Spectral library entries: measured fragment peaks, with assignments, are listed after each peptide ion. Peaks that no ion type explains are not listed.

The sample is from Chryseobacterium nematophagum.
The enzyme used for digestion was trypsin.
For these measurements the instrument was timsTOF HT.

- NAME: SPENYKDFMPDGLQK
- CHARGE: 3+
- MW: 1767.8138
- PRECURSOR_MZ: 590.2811
          m/z интенсивность     отнесение
     383.1928             4     int(PDGL)
     445.2754             9            y4
     491.2158             5          b8^2
     511.2507             7    int(PDGLQ)
     521.2341             4     int(NYKD)
     560.3065             8            y5
     581.2872             4     y10-NH3^2
     639.3481             4        y6-H2O
     657.3580           100            y6
     788.3949            14            y7
     834.3643             9            b7
     935.4501             4            y8
     953.4405            12            a8
     981.4314            14            b8
    1455.6801             8           y12
    1566.7267             6       y13-H2O
    1584.7350             9           y13
    1681.7931            16           y14
Estimated probability: 99%